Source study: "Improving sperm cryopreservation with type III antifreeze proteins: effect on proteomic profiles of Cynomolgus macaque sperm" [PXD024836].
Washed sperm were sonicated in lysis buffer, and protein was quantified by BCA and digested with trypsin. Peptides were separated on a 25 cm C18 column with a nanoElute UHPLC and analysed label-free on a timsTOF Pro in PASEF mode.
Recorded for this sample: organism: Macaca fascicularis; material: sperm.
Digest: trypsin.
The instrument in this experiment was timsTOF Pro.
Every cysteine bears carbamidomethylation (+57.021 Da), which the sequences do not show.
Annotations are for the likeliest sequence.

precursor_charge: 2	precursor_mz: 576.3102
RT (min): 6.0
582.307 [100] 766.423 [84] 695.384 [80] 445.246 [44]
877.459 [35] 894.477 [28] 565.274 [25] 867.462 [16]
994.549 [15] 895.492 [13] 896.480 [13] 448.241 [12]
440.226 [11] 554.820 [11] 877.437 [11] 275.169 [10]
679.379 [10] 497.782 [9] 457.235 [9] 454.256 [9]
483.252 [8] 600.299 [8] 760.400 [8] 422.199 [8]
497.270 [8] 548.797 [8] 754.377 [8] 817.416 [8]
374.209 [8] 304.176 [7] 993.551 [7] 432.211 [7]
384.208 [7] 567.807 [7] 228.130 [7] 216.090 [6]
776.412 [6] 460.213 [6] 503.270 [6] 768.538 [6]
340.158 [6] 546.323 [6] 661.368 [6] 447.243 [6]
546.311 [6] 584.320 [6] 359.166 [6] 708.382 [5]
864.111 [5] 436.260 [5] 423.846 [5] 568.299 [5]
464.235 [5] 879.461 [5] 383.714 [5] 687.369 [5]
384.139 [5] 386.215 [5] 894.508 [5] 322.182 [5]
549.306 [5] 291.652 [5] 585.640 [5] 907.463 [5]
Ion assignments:
y4: 374.209
y5: 445.246
y6: 582.307
y6 2+: 291.652
y7: 695.384
y8: 766.423
y8 2+: 383.714
y9: 894.477
y10: 993.551
y10 2+: 497.270
b5: 457.235
y6-NH3: 565.274
y9-NH3: 877.459
b8-H2O: 760.400
int. VQ: 228.130
int. ALH: 322.182
ID: GTVQALHAAGAR - 0.99
Mass error: -12.9 ppm
Matched intensity: 56%
Neutral mass: 1150.606 Da
Order not fixed by the main ion series: G1-T2, A9-R12